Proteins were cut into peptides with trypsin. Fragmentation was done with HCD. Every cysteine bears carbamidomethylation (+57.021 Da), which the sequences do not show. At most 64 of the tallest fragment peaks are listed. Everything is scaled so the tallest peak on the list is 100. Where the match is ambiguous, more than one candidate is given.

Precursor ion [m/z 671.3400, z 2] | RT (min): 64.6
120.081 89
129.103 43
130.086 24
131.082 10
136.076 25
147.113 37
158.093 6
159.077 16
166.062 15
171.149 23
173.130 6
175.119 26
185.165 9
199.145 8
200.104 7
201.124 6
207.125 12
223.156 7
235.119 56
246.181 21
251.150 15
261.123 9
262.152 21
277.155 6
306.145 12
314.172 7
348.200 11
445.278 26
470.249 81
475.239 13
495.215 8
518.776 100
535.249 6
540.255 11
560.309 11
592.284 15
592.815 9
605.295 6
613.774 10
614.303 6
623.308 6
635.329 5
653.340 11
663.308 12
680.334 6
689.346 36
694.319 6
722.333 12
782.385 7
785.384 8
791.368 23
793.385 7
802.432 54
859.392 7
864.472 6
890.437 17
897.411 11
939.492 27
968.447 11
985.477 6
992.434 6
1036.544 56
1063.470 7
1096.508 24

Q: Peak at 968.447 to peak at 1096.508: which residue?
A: The gap equals 128.061 and corresponds to glutamine (Q), which has a residue mass of 128.059.

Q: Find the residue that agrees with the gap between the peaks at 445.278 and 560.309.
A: The difference is 115.031, which corresponds to aspartate (D), residue mass 115.027.

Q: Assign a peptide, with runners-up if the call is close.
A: SAFPHLQ[Deamidated]DAQVK (confidence 0.99)

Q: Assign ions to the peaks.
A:
| m/z | ion |
|---|---|
| 147.113 | y(1) |
| 246.181 | y(2) |
| 445.278 | y(4) |
| 560.309 | y(5) |
| 689.346 | y(6) |
| 802.432 | y(7) |
| 939.492 | y(8) |
| 470.249 | y(8)++ |
| 1036.544 | y(9) |
| 518.776 | y(9)++ |
| 159.077 | b(2) |
| 306.145 | b(3) |
| 540.255 | b(5) |
| 653.340 | b(6) |
| 782.385 | b(7) |
| 897.411 | b(8) |
| 968.447 | b(9) |
| 1096.508 | b(10) |
| 129.103 | y(1)-H2O |
| 130.086 | y(1)-NH3 |
| 635.329 | b(6)-H2O |
| 131.082 | a(2) |
| 200.104 | int AQ |
| 207.125 | int PH-CO |
| 223.156 | int HL-CO |
| 235.119 | int PH |
| 251.150 | int HL |
| 663.308 | int PHLQ[Deamidated]DA |
| 120.081 | immonium F |

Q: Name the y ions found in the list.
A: y1, y2, y4, y5, y6, y7, y8 and y9.